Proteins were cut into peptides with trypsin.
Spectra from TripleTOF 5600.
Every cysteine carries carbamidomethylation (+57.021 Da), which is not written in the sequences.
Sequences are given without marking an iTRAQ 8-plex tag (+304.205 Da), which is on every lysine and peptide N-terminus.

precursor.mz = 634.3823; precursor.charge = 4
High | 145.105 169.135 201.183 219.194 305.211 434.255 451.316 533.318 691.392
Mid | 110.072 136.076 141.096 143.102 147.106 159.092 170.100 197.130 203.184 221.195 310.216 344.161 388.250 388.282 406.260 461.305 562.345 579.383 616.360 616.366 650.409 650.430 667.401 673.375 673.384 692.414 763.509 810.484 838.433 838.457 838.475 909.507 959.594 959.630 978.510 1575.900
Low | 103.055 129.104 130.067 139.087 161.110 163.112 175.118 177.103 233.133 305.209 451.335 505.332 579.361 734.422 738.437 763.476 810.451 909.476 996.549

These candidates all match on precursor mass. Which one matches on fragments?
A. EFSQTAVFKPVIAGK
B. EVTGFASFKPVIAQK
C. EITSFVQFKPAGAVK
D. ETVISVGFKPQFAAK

B
Matched b and y ions: 3 for A, 12 for B, 2 for C and 3 for D.

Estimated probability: 99%
Interpreted peaks:
451.316 y1
579.383 y2
650.409 y3
763.509 y4
959.630 y6
434.255 b1
533.318 b2
691.392 b4
838.457 b5
909.507 b6
996.549 b7
1575.900 b9
562.345 y2-NH3
616.360 b3-H2O
673.384 b4-H2O
978.510 b7-H2O
406.260 a1
505.332 a2
169.135 internal PV-CO
197.130 internal PV
305.211 intact tag